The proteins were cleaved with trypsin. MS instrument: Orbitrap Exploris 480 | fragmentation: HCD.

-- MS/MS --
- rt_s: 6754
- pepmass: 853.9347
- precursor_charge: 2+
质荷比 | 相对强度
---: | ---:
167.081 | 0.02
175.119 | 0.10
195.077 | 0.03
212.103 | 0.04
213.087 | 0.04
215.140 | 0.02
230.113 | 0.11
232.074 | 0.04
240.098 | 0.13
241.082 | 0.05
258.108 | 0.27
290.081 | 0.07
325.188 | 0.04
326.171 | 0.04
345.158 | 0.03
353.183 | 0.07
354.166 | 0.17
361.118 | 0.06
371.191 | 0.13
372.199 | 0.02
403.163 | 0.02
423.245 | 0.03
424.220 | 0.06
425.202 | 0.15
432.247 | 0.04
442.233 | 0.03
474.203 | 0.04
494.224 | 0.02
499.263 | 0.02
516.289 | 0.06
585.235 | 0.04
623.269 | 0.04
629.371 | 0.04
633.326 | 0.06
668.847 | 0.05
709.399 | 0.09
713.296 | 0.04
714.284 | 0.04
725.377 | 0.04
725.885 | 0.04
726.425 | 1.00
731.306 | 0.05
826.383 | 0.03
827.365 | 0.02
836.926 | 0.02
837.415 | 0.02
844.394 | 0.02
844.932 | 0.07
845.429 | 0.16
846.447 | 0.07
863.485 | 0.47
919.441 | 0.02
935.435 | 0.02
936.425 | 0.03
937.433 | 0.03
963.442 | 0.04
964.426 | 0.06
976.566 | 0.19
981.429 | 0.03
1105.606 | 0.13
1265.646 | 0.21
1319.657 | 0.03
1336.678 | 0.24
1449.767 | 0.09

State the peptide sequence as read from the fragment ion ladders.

The precursor, m/z 853.9347 with charge state 2+, has neutral mass 1705.855 Da.

y ions, from the C-terminus, starting at water plus a proton (19.018):
y1 175.119: +156.101 = R
y? 516.289: +341.170 = a gap, not read here
y? 629.371: +113.082 = L/I
y? 726.425: +97.054 = P
y? 863.485: +137.060 = H
y? 976.566: +113.081 = L/I
y? 1105.606: +129.040 = E
y? 1265.646: +160.040 = C(+57.02)
y? 1336.678: +71.032 = A
y? 1449.767: +113.089 = L/I
MH+ - last y ion: 257.10 = a gap consistent with C(+57.02) + P, or E + Q

b series from the N-terminal end, starting value H+ (1.007):
b2 258.108: +257.101 = a gap consistent with A + W, or C(+57.02) + P, or E + Q
b3 371.191: +113.083 = L/I
b4 442.233: +71.042 = A
b6 731.306: +289.073 = a gap consistent with C(+57.02) + E
b7 844.394: +113.088 = L/I

Partial sequence: [257.101]LAC(cam)ELHPL[341.170]R. Read L as L or I.

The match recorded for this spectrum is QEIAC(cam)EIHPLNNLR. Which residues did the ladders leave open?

- QE: calculated 257.101, observed 257.101
- NNL: calculated 341.170, observed 341.170
Whole peptide: calculated 1705.857 Da, measured 1705.855.

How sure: firm
What each peak is: 726.425 (y6), 863.485 (y7), 258.108 (b2), 1336.678 (y11), 1265.646 (y10), 976.566 (y8), 354.166 (b3-NH3), 845.429 (prec-NH3++), 425.202 (b4-NH3), 240.098 (b2-H2O), 371.191 (b3), 1105.606 (y9), 230.113 (a2), 175.119 (y1), 1449.767 (y12), 709.399 (y6-NH3), 353.183 (b3-H2O), 290.081 (internal C(cam)E), 846.447 (y7-NH3), 844.932 (prec-H2O++), 964.426 (b8-NH3), 361.118 (internal AC(cam)E), 424.220 (b4-H2O), 516.289 (y4), 633.326 (y10++), 668.847 (y11++), 731.306 (b6), 241.082 (b2-NH3), 713.296 (b6-H2O), 714.284 (b6-NH3), 725.885 (y12++ 13C), 474.203 (internal EIAC(cam)), 585.235 (b5-NH3), 725.377 (y12++), 232.074 (internal AC(cam)), 963.442 (b8-H2O), 629.371 (y5), 325.188 (internal PLN), 432.247 (y7++), 442.233 (b4), 1319.657 (y11-NH3), 981.429 (b8), 826.383 (b7-H2O), 345.158 (internal IAC(cam)), 844.394 (b7), 827.365 (b7-NH3), 403.163 (internal C(cam)EI), 499.263 (y4-NH3)